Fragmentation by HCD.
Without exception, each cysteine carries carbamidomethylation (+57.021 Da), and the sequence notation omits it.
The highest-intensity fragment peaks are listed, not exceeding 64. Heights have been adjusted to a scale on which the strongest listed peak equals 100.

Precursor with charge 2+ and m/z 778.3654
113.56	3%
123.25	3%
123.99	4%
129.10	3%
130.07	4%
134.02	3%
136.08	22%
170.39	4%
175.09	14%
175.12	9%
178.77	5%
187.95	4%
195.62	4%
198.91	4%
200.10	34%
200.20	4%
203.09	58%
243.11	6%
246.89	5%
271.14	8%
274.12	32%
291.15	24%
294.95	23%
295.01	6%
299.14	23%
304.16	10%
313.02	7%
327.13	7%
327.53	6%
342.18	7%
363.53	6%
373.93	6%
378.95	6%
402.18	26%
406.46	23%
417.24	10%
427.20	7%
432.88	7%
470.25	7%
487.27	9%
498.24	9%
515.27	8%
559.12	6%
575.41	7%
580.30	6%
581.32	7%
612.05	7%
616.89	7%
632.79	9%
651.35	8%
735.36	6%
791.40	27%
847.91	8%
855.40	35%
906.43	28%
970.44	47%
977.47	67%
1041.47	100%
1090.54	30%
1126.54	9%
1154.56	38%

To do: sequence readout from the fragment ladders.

With m/z 778.3654 and charge 2+, the precursor has a neutral mass of 1554.716 Da.

Start at 19.018 (water plus a proton) and follow the y series from the C-terminus:
y1 175.12: +156.10 = R
y2 304.16: +129.04 = E
y3 417.24: +113.08 = L/I
y4 580.30: +163.06 = Y
y5 651.35: +71.05 = A
y7 855.40: +204.05 = a gap that fits G + M(+15.99) (order open)
y8 970.44: +115.04 = D
y9 1041.47: +71.03 = A
y10 1154.56: +113.09 = L/I
Going from the last y ion to the whole peptide (MH+): 401.16 = a stretch that the mass alone does not identify

b series, N-terminal residue first, counted from a proton (1.007):
b2 203.09: +202.08 = a gap that fits A + M, or T + T (order open)
b3 274.12: +71.03 = A
b4 402.18: +128.06 = Q
b5 515.27: +113.09 = L/I

That gives (202.08 Da)AQLAD(204.05 Da)AYLER; these steps do not settle the rest. Each L may be isoleucine.

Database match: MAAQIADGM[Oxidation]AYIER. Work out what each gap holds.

- MA: calculated 202.078, observed 202.08
- GM[Oxidation]: calculated 204.057, observed 204.05
Whole peptide: calculated 1554.717 Da, measured 1554.716.

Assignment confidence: 99%
Identified fragments: 1041.47 = y9+, 977.47 = y9-CH4SO+, 203.09 = b2+, 970.44 = y8+, 1154.56 = y10+, 855.40 = y7+, 200.10 = internal AQ, 274.12 = b3+, 906.43 = y8-CH4SO+, 791.40 = y7-CH4SO+, 402.18 = b4+, 136.08 = immonium Y, 175.09 = a2+, 304.16 = y2+, 417.24 = y3+, 498.24 = b5-NH3+, 632.79 = y11-H2O++, 175.12 = y1+, 487.27 = a5+, 515.27 = b5+, 651.35 = y5+, 271.14 = internal AAQ, 580.30 = y4+